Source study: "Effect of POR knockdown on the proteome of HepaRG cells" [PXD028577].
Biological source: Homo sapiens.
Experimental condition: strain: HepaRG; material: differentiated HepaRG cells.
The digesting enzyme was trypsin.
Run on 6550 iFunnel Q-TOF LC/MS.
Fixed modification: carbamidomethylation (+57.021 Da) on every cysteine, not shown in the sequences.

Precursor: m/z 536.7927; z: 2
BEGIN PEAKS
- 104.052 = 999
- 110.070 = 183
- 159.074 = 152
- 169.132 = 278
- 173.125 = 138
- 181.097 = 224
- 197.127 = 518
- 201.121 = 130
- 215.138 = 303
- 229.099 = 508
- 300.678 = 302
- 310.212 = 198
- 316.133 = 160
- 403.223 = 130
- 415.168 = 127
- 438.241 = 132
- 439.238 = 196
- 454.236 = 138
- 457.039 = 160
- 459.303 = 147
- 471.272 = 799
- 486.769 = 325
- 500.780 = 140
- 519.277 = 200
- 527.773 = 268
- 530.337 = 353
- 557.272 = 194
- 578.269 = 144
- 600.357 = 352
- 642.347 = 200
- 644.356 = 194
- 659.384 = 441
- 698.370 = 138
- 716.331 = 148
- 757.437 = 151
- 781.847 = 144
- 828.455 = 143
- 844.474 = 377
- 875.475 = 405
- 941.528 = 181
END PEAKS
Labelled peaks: 104.052: Imm-M, 229.099: b2, 316.133: b3, 471.272: y9(2+), 527.773: precursor-H2O(2+), 644.356: y6, 757.437: y7, 844.474: y8, 941.528: y9
Top candidate: MPSLEISAPK
Confidence: highly likely, 90%
Molecular formula: C47H81N11O15S
Neutral mass: 1071.571 Da
Residues whose order the peaks leave open: E5-K10